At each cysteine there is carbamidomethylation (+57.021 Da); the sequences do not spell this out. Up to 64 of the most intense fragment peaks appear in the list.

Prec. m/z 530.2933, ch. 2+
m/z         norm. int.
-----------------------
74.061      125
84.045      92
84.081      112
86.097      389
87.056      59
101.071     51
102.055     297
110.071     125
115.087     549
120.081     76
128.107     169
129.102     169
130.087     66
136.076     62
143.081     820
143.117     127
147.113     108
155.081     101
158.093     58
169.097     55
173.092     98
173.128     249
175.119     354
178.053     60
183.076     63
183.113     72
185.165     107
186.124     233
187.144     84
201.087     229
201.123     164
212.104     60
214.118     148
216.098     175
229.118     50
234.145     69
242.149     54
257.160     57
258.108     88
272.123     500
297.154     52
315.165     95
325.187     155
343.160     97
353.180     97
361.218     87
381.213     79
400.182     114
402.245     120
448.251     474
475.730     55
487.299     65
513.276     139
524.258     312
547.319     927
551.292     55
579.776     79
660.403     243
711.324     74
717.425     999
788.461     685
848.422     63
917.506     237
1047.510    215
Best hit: AAEAGIVSSVR (high, 99%)
Mods: none; Formula: C44H78N14O16; Calculated monoisotopic mass: 1058.5720 Da; Matched intensity: 63%; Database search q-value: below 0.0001; Protein: Aminotransferase class V (RAM_32530, A0A9R0UBF3); Position in protein: 302-312; Organism: Amycolatopsis mediterranei; Observed mass: 1058.572 Da; Stretches of unproven order: S9-V10
Peaks accounted for: 717.425: y7, 547.319: y5, 143.081: b2, 788.461: y8, 115.087: a2, 272.123: b3, 448.251: y4, 86.097: imm(L/I), 175.119: y1, 102.055: imm(E), 660.403: y6, 917.506: y9, 201.087: internal-AE, 400.182: b5, 173.092: internal-AE-CO, 343.160: b4, 315.165: a4, 84.045: imm(E-H2O), 258.108: internal-EAG, 361.218: y3, 183.076: internal-AE-H2O, 158.093: y1-NH3, 257.160: y2-NH3, 242.149: internal-AGI

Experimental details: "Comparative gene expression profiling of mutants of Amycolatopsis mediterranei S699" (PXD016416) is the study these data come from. Derived from Amycolatopsis mediterranei S699. Conditions of this sample: material: cells. enzyme=trypsin. MS instrument: Q Exactive.